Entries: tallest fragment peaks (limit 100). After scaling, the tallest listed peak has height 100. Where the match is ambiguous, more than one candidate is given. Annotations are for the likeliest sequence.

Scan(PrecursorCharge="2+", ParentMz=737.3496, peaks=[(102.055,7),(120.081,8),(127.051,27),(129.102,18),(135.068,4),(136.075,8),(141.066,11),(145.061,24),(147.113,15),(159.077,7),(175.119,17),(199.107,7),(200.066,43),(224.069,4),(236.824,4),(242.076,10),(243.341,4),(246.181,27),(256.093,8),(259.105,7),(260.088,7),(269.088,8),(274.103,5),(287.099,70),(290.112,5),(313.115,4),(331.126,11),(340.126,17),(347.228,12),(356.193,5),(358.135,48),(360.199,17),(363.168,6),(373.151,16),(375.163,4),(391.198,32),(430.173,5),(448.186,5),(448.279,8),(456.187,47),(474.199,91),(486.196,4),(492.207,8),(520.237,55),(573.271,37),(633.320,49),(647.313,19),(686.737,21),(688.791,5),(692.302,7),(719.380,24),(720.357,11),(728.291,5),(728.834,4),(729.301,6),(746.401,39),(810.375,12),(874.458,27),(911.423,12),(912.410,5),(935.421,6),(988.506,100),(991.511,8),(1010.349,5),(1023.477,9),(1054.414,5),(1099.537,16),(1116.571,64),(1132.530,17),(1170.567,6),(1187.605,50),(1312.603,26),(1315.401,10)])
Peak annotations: y1 at 175.119; y3 at 391.198; y4 at 520.237; y5 at 633.320; y6 at 746.401; y7 at 874.458; y8 at 988.506; y9 at 1116.571; y10 at 1187.605; b2 at 287.099; b3 at 358.135; b4 at 486.196; b6 at 728.291; y9-NH3 at 1099.537; y10-NH3 at 1170.567; b2-H2O at 269.088; b3-H2O at 340.126; a1 at 145.061; a2 at 259.105; prec-NH3^2+ at 728.834; int(NQL) at 356.193; imm(E) at 102.055
Sequences that fit:
1. D[+57.0215]NAQNQLLESER	weak, 45%
2. [+57.0215]-DNAQNQLLESER	very weak, 30%
3. none of these	very weak, 25%
The doubt is over which residue is modified.

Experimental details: The sample was taken from Flavobacterium johnsoniae. The sample: strain: CJ1827 (streptomycin-resistant derivative of ATCC 17061); material: cell lysate; medium: Casitone Yeast Extract (CYE); extract: anti-GFP co-immunoprecipitation after DSSO cross-linking. Proteins were cut into peptides with trypsin. Acquisition was done on Q Exactive Plus. The peak lists were processed by MaxQuant, which moves fragments of known charge to their 1+ m/z.